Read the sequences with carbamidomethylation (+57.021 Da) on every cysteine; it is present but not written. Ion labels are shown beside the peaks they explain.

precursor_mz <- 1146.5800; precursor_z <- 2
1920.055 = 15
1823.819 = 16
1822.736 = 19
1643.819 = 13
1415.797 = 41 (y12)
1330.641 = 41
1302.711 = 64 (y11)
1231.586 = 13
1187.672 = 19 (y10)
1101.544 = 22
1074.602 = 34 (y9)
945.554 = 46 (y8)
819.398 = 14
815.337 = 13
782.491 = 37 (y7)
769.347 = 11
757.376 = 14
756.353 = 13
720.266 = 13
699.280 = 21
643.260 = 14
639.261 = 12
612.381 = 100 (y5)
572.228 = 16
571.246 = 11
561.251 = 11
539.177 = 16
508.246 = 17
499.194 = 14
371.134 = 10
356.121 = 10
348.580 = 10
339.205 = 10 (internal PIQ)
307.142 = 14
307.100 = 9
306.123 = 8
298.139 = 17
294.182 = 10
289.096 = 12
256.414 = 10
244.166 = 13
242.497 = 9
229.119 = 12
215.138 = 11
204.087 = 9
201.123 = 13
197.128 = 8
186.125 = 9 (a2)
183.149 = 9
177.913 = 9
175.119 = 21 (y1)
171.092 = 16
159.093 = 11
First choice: NVCQTCLLDLEYGLPIQVR isolated at M+1 (moderate, 70%); alternatively N[Deamidated]VCQTCLLDLEYGLPIQVR (very low, 10%); alternatively NVCQ[Deamidated]TCLLDLEYGLPIQVR (very low, 10%)
Source protein: Pre-mRNA-splicing factor RBM22 (RBM22, Q9NW64)
Protein's organism: Homo sapiens
Observed mass: 2291.145 Da (M+1 peak)

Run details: The sample material stems from Homo sapiens. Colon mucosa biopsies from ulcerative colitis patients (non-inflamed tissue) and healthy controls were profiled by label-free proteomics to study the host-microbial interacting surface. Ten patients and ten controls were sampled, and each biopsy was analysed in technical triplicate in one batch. Recorded for this sample: material: colon mucosa biopsy (sigmoid); clinical group: healthy control; method: nanoLC C18, Q Exactive Plus, positive DDA, label-free. For digestion, trypsin was used. Tandem mass spectra were obtained by HCD.